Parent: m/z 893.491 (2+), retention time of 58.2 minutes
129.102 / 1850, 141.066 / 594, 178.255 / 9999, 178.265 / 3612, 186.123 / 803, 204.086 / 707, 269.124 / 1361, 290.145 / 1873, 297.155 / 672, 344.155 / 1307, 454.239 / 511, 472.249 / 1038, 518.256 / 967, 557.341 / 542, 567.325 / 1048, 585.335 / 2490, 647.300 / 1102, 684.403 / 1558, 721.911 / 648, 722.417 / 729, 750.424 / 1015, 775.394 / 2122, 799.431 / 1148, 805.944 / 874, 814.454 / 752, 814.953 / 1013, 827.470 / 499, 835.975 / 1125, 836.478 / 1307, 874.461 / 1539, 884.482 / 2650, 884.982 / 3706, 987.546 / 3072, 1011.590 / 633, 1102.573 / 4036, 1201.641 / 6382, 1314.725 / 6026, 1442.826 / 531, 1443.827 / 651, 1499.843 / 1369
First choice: GTQGKIVDLVKELDRD, probability 0.99
Calculated monoisotopic mass: 1784.9632 Da
Explained intensity: 73%
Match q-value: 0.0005
Measured neutral mass: 1784.967 Da
Stretches of unproven order: G1-T2, L13-D14, R15-D16
Marked peaks:
mz,ion
290.145,y2
518.256,y4
647.300,y5
775.394,y6
874.461,y7
987.546,y8
1102.573,y9
1201.641,y10
1314.725,y11
1442.826,y12
721.911,y12^2
1499.843,y13
750.424,y13^2
814.454,y14^2
344.155,b4
472.249,b5
585.335,b6
684.403,b7
799.431,b8
1011.590,b10
805.944,y14-NH3^2
141.066,b2-H2O
269.124,b3-H2O
454.239,b5-H2O
567.325,b6-H2O
557.341,a6
884.482,p-H2O^2
884.982,p-NH3^2
186.123,int GK
722.417,y12^2 M+1
814.953,y14^2 M+1
1443.827,y12 M+1

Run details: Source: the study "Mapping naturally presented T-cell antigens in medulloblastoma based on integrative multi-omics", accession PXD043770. Organism(s): Homo sapiens. Experimental condition: material: brain tumor tissue; clinical group: medulloblastoma; extract: HLA class II immunoprecipitation (Tü39 and L243). A protease was not used on the sample before the peptides were measured. Mass spectrometer: Orbitrap Fusion Lumos. Fragmentation method: HCD.